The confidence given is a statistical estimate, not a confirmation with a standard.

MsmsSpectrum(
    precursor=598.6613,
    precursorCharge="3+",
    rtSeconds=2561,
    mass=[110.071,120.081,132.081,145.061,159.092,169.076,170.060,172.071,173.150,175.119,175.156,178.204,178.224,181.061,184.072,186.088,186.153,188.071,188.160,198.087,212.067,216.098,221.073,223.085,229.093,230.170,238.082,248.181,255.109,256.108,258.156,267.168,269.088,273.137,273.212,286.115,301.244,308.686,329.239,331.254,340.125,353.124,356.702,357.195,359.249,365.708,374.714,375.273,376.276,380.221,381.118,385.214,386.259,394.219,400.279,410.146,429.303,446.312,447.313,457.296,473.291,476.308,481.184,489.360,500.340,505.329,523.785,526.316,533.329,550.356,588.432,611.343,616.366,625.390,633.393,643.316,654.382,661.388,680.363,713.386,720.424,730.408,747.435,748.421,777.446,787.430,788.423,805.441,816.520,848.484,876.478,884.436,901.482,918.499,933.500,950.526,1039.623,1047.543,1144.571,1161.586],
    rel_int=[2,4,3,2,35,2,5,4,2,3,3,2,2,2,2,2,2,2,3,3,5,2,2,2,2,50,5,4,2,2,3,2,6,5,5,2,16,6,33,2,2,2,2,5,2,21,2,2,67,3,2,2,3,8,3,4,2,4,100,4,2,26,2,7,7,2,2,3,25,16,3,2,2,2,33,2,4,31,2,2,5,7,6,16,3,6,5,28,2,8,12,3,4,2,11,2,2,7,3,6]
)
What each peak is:
ion	m/z
immonium F	120.08
SG internal	145.06
immonium W	159.09
GN internal	172.07
GQ internal	186.09
QS-18 internal	198.09
QS internal	216.10
NN internal	229.09
whole tag	230.17
GNN internal	286.12
a1	301.24
y3-17^2	308.69
b1	329.24
y1-17	359.25
y4-17^2	365.71
y1	376.28
y2-18	429.30
y2	447.31
b2	476.31
a3	505.33
y8^2	523.79
b3	533.33
y3-17	616.37
y3	633.39
b4	661.39
a5	720.42
b5-18	730.41
y4	747.44
b5	748.42
a6	777.45
b6-18	787.43
b6	805.44
a7	848.48
b7	876.48
y6-17	901.48
y6	918.50
b8	933.50
b9	1047.54
b10	1161.59
Likeliest peptide: (+229.16)-VFGQSGAGNNWAK(+229.16) (0.99)
Elemental formula: C75[13C]8H126N20[15N]2O22
Theoretical neutral mass: 1792.9626 Da
Mass error: -0.3 ppm
Share of listed intensity explained: 75%
Backbone bonds with an ion: 12 of 12
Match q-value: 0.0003
Measured neutral mass: 1792.962 Da
Termini: one end was not made by the enzyme
Order not fixed by the main ion series: none

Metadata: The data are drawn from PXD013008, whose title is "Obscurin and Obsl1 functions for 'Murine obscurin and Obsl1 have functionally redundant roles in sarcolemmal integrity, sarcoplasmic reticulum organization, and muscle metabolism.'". Taxonomy: Mus musculus. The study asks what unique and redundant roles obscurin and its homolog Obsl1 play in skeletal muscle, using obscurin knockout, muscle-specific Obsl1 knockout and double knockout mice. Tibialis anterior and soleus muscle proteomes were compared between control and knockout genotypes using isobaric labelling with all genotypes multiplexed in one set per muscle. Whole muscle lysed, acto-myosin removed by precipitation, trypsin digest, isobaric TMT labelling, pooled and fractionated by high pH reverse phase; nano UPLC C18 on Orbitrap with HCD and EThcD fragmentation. Conditions of this sample: run type: fraction series; material: soleus muscle. Enzyme used for proteolysis: trypsin. Fragmentation was carried out by HCD, with LTQ Orbitrap Elite as the instrument.